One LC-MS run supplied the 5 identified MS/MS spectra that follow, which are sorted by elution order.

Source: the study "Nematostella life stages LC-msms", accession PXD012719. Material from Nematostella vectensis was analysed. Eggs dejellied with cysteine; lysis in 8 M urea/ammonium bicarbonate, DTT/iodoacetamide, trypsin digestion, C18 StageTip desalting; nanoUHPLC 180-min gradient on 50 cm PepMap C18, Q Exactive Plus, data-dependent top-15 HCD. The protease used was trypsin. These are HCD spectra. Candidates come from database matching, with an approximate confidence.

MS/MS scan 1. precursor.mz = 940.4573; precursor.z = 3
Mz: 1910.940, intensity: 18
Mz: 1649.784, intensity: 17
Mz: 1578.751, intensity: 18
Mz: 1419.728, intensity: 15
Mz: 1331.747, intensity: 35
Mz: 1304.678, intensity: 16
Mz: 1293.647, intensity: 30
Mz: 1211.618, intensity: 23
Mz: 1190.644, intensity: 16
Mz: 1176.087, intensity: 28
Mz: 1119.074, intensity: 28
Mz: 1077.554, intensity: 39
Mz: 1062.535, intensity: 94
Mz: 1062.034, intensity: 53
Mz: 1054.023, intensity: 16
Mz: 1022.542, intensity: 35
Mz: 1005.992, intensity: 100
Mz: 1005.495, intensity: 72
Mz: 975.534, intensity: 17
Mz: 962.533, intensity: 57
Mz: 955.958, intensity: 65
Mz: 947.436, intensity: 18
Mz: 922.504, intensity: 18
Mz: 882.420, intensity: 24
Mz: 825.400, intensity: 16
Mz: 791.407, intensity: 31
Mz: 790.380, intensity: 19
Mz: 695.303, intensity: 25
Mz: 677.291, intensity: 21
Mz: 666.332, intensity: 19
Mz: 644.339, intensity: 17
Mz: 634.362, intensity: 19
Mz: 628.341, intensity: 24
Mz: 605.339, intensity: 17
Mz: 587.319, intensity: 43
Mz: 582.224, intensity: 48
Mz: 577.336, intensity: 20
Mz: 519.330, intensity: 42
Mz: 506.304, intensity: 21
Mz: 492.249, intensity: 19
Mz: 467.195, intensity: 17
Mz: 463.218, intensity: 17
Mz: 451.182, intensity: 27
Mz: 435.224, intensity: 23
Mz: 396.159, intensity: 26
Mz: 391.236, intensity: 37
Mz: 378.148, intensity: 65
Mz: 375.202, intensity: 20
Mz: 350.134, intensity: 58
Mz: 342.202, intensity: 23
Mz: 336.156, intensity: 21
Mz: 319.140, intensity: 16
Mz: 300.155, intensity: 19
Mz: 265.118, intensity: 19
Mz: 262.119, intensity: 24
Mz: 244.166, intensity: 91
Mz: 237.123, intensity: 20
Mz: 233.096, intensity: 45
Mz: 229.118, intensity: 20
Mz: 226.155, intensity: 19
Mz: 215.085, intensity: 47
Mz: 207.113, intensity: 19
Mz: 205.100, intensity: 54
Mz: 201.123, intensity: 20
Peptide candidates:
#1 MTYADIIVFNAC(cam)NNLDSGALDKFPK with an M+2 precursor 99%
Chemical formula: C125H193N31O39S2
Protein: Glutathione transferase (NEMVEDRAFT_v1g162659, A7RTW9)
Residues: 153-177
Species: Nematostella vectensis
What each peak is:
mz,ion
1005.992,y18++ M+1
1062.535,y19++ M+1
244.166,y2+
1005.495,y18++
378.148,b3-H2O+
955.958,y17++
350.134,int. YAD
962.533,y9+
205.100,a2+
1062.034,y19++
582.224,b5+
215.085,b2-H2O+
233.096,b2+
587.319,y11-NH3++
519.330,y4+
1077.554,y10+
391.236,y3+
1176.087,y21++
451.182,int. TYAD
396.159,b3+
695.303,b6+
882.420,y16++
262.119,int. FN
342.202,int. DII
1211.618,y22++
336.156,int. TYA
677.291,b6-H2O+
201.123,int. DI-CO
229.118,int. DI
237.123,int. TY-CO
790.380,b7-H2O+
634.362,y5+
265.118,int. TY
300.155,int. ADI
226.155,y2-H2O+
947.436,y17-NH3++
1578.751,y14+
1649.784,y15+
644.339,y12-NH3++
463.218,int. YADI
467.195,b4+
1190.644,y11+
825.400,y15++
1304.678,y12+

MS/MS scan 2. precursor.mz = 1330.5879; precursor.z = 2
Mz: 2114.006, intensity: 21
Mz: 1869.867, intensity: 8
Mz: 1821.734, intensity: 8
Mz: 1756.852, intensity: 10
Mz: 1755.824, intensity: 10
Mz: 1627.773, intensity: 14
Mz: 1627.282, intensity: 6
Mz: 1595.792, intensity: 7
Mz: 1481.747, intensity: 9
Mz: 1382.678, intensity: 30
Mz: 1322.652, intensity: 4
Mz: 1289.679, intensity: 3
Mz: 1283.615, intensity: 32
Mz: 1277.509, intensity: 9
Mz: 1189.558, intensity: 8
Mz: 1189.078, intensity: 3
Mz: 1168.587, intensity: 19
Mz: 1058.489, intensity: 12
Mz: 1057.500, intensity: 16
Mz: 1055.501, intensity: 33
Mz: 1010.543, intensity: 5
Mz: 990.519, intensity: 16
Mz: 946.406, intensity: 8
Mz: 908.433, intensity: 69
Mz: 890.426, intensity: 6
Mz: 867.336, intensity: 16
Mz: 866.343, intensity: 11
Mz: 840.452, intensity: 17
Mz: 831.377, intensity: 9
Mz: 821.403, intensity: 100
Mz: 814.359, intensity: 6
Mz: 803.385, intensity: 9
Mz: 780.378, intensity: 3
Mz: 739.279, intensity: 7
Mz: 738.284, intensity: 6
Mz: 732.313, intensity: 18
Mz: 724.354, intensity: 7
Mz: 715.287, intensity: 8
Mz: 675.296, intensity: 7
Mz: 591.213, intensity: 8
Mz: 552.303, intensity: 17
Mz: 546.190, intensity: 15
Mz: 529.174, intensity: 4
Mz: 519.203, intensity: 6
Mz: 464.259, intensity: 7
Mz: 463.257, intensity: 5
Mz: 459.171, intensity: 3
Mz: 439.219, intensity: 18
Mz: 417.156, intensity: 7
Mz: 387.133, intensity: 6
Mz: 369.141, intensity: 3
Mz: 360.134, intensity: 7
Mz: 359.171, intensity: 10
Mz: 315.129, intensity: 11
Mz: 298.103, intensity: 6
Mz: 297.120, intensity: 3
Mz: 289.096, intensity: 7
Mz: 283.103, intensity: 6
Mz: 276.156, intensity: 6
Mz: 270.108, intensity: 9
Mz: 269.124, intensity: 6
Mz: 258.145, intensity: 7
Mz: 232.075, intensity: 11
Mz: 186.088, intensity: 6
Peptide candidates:
#1 AC(cam)QGEPFNC(cam)NVVDLFSPGDLYEK with an M+1 precursor 99%
Chemical formula: C116H171N29O39S2
Protein: Calponin-homology (CH) domain-containing protein (NEMVEDRAFT_v1g239764, A7RPE5)
Residues: 112-134
Species: Nematostella vectensis
What each peak is:
mz,ion
821.403,y7+
908.433,y8+
1055.501,y9+
1283.615,y11+
1382.678,y12+
2114.006,y18+
1168.587,y10+
732.313,int. PFNC(cam)NV
439.219,y3+
552.303,y4+
1057.500,y18++
546.190,b5+
315.129,int. QGE
232.075,b2+
359.171,int. PFN
1755.824,y15+
270.108,int. PGD
1277.509,b11+
803.385,y7-H2O+
1481.747,y13+
1821.734,b16-NH3+
1869.867,y16+
417.156,b4+
289.096,int. C(cam)Q
1595.792,y14+
258.145,y2-H2O+
675.296,int. PGDLYE
360.134,b3+
724.354,y6+
519.203,int. PFNC(cam)
890.426,y8-H2O+
276.156,y2+
186.088,int. QG
529.174,b5-NH3+
297.120,int. QGE-H2O

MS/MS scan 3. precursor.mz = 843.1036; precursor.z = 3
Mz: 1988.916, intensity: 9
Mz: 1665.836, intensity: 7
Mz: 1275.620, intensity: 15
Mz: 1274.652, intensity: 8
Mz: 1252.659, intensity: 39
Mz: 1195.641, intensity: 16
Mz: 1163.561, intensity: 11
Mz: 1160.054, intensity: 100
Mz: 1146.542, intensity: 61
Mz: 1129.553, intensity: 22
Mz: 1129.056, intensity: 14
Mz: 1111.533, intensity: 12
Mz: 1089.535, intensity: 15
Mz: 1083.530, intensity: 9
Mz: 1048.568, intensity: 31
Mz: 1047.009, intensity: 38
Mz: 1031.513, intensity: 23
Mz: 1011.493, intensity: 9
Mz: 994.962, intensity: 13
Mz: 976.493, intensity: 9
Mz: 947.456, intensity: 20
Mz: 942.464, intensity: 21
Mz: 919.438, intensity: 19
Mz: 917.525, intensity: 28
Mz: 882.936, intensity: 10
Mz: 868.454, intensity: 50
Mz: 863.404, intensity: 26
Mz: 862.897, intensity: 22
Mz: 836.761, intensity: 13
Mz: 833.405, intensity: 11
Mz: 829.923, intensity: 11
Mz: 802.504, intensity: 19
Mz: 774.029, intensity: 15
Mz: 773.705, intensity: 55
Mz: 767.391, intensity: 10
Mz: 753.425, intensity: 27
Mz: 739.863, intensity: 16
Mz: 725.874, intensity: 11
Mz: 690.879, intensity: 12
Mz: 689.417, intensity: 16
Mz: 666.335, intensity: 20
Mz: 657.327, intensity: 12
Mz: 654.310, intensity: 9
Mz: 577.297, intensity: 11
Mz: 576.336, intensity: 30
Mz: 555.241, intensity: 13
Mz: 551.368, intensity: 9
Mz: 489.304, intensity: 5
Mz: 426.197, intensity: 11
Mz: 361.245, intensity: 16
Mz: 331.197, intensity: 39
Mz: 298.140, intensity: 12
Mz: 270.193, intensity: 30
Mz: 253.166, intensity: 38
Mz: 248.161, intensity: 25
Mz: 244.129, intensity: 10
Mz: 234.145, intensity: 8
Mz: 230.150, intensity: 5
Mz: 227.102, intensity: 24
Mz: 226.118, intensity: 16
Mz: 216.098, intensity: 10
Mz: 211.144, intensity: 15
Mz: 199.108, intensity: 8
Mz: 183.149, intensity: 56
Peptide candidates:
#1 LRPLASDDYN(deam)KGFMDLLSQLTK with an M+1 precursor 90%
Chemical formula: C112H180N28O36S
Protein: Glucosamine 6-phosphate N-acetyltransferase (NEMVEDRAFT_v1g107874, A7S7U8)
Residues: 40-61
Species: Nematostella vectensis
What each peak is:
mz,ion
1146.542,b10+
183.149,int. PL-CO
868.454,b8+
1252.659,y11+
253.166,b2-NH3+
1048.568,y9+
576.336,y5+
270.193,b2+
917.525,y8+
753.425,b7+
863.404,b15++ M+1
248.161,y2+
1031.513,b9+
862.897,b15++
1129.553,y20++ M+1
666.335,b12++
919.438,b16++
802.504,y7+
689.417,y6+
739.863,b13++
361.245,y3+
1195.641,y10+
211.144,int. PL
1129.056,y20++
836.761,p-H2O+++
690.879,y12++
657.327,b12-H2O++
829.923,y14++
216.098,int. SQ
244.129,int. N(deam)K
1083.530,b19++
551.368,b5+
1274.652,b11+
230.150,y2-H2O+
489.304,y4+

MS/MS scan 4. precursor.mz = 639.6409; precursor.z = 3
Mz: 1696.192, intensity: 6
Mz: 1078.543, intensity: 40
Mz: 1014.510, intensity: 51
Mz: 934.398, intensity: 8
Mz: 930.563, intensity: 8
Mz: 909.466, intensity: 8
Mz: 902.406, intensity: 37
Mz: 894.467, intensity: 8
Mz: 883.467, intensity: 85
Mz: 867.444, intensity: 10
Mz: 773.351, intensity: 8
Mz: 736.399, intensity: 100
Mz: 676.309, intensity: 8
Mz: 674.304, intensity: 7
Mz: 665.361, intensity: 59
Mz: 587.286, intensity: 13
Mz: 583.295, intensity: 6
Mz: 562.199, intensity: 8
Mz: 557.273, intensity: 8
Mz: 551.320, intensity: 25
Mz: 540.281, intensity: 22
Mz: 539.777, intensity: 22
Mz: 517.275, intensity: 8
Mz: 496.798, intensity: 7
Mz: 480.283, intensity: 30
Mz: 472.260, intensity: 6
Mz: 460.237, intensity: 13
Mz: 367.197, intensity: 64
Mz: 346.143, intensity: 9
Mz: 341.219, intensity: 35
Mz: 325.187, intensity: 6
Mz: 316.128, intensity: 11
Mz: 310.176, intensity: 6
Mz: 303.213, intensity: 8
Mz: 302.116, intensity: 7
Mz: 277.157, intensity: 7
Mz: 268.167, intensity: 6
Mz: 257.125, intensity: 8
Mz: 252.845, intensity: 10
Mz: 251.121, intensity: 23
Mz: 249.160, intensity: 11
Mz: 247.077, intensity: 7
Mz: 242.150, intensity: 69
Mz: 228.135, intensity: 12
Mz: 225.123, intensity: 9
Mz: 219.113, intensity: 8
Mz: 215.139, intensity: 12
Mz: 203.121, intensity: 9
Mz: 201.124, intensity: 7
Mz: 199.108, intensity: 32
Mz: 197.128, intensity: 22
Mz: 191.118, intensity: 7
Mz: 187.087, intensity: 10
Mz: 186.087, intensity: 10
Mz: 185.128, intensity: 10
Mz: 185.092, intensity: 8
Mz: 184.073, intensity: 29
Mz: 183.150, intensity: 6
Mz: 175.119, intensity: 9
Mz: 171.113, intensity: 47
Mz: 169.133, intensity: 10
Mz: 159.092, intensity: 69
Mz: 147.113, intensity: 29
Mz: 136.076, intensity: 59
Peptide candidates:
#1 LQVMDWEMFANALGYK with an M+1 precursor 99%
Chemical formula: C88H130N20O24S2
Protein: beta-N-acetylhexosaminidase (NEMVEDRAFT_v1g201552, A7RSQ4)
Residues: 789-804
Species: Nematostella vectensis
What each peak is:
mz,ion
736.399,y7+
883.467,y8+
159.092,immonium W
242.150,b2+
367.197,y3+
665.361,y6+
136.076,immonium Y
1014.510,y9+
171.113,int. LG
902.406,b7+
341.219,b3+
480.283,y4+
147.113,y1+
551.320,y5+
587.286,b5+
228.135,int. QV
316.128,int. WE
185.128,int. AL
186.087,int. AN
346.143,int. VMD
225.123,b2-NH3+
257.125,int. ANA
219.113,int. FA
562.199,int. MDWE
191.118,int. FA-CO
247.077,int. MD
302.116,int. DW
310.176,y2+
472.260,b4+

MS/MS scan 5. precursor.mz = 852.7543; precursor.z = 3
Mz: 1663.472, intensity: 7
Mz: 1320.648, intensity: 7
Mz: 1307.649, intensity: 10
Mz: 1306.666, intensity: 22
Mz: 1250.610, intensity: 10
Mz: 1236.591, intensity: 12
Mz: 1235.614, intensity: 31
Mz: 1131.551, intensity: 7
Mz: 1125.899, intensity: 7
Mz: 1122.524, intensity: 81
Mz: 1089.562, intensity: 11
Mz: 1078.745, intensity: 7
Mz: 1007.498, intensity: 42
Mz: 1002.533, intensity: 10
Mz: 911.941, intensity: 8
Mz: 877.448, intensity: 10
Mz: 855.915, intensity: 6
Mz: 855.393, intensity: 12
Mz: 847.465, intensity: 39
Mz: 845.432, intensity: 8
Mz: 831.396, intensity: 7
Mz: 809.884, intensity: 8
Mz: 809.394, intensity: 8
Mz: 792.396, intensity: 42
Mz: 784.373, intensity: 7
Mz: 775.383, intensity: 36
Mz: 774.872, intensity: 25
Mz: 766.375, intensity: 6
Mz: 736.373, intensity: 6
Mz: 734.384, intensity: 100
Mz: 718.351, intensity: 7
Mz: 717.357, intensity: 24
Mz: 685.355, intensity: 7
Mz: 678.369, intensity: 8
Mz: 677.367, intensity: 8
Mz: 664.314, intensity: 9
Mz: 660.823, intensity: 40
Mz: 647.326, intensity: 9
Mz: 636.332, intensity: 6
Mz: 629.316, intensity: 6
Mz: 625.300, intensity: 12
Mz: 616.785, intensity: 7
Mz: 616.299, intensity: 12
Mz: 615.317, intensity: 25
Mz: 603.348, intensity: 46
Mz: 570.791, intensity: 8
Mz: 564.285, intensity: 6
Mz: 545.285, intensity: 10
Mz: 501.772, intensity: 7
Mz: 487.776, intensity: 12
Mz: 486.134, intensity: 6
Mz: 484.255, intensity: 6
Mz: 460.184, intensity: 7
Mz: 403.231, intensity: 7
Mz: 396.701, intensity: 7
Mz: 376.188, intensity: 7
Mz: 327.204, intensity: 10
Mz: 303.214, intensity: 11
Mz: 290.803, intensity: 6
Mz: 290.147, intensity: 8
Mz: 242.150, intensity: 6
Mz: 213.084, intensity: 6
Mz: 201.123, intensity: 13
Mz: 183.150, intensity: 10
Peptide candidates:
#1 KGSGPHIDPLSC(cam)ALDC(cam)IMSLLDR with an M+1 precursor 99%
Chemical formula: C107H179N31O35S3
Protein: Maestro heat-like repeat-containing protein family member 1 (NEMVEDRAFT_v1g89449, A7RPZ1)
Residues: 1112-1134
Species: Nematostella vectensis
What each peak is:
mz,ion
734.384,y6+
1122.524,y9+
603.348,y5+
1007.498,y8+
792.396,b8+
660.823,b13++
847.465,y7+
775.383,b8-NH3+
1235.614,y10+
774.872,b15++
717.357,b14++
1306.666,y11+
201.123,int. LS
625.300,b12++
616.299,b12-H2O++
1089.562,b11+
1002.533,b10+
545.285,b11++
678.369,b7+ M+1
290.147,y2+
677.367,b7+
396.701,b8++
460.184,int. C(cam)ALD
403.231,y3+
1320.648,b13+
616.785,b12-NH3++
501.772,b10++
766.375,b15-NH3++
564.285,b6+